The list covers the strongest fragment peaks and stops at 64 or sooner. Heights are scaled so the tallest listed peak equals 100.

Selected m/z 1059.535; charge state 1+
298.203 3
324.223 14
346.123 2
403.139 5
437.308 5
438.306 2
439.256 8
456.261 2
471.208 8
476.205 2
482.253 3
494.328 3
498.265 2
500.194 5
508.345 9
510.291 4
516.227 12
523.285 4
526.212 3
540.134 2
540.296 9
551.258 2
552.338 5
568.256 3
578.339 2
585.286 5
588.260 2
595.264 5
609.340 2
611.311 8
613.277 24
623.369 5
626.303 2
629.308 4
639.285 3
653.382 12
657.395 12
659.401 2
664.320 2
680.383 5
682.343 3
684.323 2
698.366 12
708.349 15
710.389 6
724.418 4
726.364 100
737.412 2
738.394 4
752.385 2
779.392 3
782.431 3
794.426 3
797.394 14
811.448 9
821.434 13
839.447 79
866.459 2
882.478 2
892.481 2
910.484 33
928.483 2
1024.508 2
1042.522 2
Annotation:
- y6+, 657.395
- b4+, 403.139
- b5+ +P, 500.194
- b6+ +L, 613.277
- b7+ +L, 726.364
- b8+ +I, 839.447
- b9+ +A, 910.484
- b6-H2O+, 595.264
- b7-H2O+, 708.349
- b8-H2O+, 821.434
- b9-H2O+, 892.481
- a6+, 585.286
- a7+, 698.366
- a8+, 811.448
- a9+, 882.478
- precursor-NH3+, 1042.522
- int. PLL, 324.223
- int. ETD, 346.123
- int. PLLI, 437.308
- int. DPLL, 439.256
- int. PLLIA, 508.345
- int. PLLI isotope, 438.306
Proposed peptide: GETDPLLIAM
Reliability: 99%
Molecular formula: C46H78N10O16S | Source protein: DNA-directed RNA polymerases I, II, and III subunit RPABC2 (POLR2F, P61218) | Taxon: Homo sapiens | Measured neutral mass: 1058.528 Da

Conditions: Taxonomy: Homo sapiens. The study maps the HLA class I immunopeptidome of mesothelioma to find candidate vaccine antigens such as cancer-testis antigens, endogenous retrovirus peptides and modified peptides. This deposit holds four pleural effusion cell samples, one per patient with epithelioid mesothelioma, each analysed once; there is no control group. The sample: material: pleural effusion cells; clinical group: epithelioid malignant pleural mesothelioma; extract: HLA class I peptides (W6/32 immunoprecipitation). The workflow contained no protease digestion step. Instrument: Bruker Daltonics timsTOF series.